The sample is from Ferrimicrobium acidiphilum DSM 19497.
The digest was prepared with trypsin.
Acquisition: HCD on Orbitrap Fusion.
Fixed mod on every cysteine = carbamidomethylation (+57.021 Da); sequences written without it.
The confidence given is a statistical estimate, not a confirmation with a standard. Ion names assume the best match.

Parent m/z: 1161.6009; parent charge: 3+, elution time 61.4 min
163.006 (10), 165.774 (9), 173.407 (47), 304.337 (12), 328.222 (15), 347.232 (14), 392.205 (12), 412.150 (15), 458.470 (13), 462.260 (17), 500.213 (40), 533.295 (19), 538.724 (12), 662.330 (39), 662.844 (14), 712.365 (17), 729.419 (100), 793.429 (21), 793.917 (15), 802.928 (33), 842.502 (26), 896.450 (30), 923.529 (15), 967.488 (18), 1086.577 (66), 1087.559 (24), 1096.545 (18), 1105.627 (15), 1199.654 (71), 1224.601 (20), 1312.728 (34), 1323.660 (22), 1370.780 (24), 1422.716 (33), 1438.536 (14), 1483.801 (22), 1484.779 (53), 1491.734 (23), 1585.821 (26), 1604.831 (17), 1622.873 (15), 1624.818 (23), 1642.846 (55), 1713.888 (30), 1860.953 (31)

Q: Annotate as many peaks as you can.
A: 347.232: y3 +VTK; 462.260: y4 +D; 533.295: y5 +A; 729.419: y7 +PV; 842.502: y8 +L; 1086.577: y10 +DE; 1199.654: y11 +L; 1312.728: y12 +L; 1484.779: y14 +N(deam)G; 1585.821: y15 +T; 793.429: y15 2+; 1642.846: y16 +G; 1713.888: y17 +A; 1860.953: y18 +F; 500.213: b5; 896.450: b9; 967.488: b10 +A; 1096.545: b11 +E; 1224.601: b12 +Q; 1323.660: b13 +V; 1422.716: b14 +V; 1624.818: y16-H2O; 1483.801: y29-NH3 2+; 412.150: b4-NH3; 1491.734: b15-H2O; 1604.831: b16-H2O

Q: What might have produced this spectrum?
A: QDQGAPLSVAEQVVSIFAGTN(deam)GLLDELPVADVTK (fairly high, 90%)

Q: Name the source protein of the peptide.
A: ATP synthase subunit alpha (atpA, A0A0D8FX63), residues 426 to 459.

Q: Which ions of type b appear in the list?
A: b5, b9, b10, b11, b12, b13 and b14.

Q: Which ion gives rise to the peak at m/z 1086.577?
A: m/z 1086.577: y10, the last 10 residues (DELPVADVTK), charge 1+.

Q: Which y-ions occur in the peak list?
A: y3, y4, y5, y7, y8, y10, y11, y12, y14, y15, y16, y17 and y18.